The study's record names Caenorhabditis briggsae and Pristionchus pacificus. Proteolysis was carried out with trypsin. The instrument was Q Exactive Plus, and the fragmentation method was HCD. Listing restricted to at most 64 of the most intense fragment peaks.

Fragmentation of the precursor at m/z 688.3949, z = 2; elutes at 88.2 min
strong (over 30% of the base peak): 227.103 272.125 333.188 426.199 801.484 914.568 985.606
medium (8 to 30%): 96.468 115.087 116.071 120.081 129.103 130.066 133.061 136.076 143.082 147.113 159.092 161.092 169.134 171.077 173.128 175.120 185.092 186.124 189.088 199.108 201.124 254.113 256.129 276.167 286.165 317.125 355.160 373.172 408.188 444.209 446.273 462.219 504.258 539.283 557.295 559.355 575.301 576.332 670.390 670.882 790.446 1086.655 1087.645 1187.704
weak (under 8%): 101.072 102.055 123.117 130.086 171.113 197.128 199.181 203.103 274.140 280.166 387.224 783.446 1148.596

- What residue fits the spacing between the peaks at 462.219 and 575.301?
  Observed 113.082, residue mass 113.084, matched to leucine or isoleucine (L/I).

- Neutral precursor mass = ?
  1374.775 Da, found by subtracting 1.00728 from the m/z and multiplying the difference by 2.

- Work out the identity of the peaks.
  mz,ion
102.06,E immonium
161.09,a2
171.08,b2-H2O
171.11,internal LG
175.12,y1
185.09,internal TT-H2O
189.09,b2
203.10,internal TT
256.13,internal TTA-H2O
272.13,b3-H2O
274.14,internal TTA
276.17,y2
333.19,y3
373.17,b4-H2O
387.22,internal TTAL
444.21,b5-H2O
446.27,y4
462.22,b5
557.30,b6-H2O
559.36,y5
575.30,b6
801.48,y7
914.57,y8
985.61,y9
1086.66,y10
1187.70,y11

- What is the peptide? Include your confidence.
  STTTALLEILGTR (prob. 99%)

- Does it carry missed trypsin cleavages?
  None present.

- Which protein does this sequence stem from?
  Acdh-13 (WBGene00094585, A0A2A6BXK5, Pristionchus pacificus), residues 402 to 414.

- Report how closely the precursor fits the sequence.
  The calculated value is m/z 688.3932, and the resulting error is +2.5 ppm.

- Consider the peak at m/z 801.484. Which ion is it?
  At m/z 801.484 the ion is y7, which denotes the last 7 residues (LEILGTR), charge 1+.